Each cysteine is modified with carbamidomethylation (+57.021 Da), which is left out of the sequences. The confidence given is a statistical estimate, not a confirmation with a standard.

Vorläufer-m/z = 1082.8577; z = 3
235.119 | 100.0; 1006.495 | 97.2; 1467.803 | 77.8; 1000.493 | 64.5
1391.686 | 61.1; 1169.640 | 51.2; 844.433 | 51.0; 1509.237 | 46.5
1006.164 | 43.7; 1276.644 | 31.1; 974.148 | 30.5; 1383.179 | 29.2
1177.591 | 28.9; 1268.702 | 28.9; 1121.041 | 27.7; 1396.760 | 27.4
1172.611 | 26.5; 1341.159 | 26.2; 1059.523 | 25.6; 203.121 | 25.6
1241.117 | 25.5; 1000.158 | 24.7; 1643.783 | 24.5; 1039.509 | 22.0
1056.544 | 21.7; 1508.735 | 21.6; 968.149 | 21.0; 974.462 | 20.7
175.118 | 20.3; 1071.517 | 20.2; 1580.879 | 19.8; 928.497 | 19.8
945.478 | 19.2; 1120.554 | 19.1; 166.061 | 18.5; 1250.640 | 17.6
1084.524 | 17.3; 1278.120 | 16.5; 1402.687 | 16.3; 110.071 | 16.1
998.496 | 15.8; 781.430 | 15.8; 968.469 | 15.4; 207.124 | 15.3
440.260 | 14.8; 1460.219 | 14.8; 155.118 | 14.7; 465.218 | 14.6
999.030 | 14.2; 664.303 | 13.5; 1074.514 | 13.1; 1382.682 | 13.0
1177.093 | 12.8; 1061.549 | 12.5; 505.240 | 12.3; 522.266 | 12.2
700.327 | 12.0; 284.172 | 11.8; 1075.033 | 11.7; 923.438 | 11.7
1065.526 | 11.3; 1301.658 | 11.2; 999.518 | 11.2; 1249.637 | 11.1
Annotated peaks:
* 175.118 = y1
* 844.433 = y7
* 945.478 = y8
* 1059.523 = y9
* 1172.611 = y10
* 1301.658 = y11
* 1402.687 = y12
* 1120.554 = y20++
* 1177.093 = y21++
* 1241.117 = y22++
* 1276.644 = y23++
* 1341.159 = y24++
* 1391.686 = y25++
* 1460.219 = y26++
* 1508.735 = y27++
* 1006.164 = y27+++
* 1382.682 = y25-H2O++
* 1383.179 = y25-NH3++
* 203.121 = a2
* 664.303 = int PHTEAQ
* 110.071 = imm(H)
* 1006.495 = y27+++ isotope
* 1177.591 = y21++ isotope
* 1509.237 = y27++ isotope
Putative peptide: VMPHTEAQIVNTETGTLTELNTPGELCIR with a sodium ion in place of a proton (+21.982 Da); the site is not settled, probability 90%
From protein: Medium-chain acyl-CoA ligase ACSF2, mitochondrial (ACSF2, Q17QJ1)
Species: Bos taurus

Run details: The sample was taken from Bos taurus. Cleavage enzyme: trypsin. Run on Q Exactive HF, fragmented with HCD.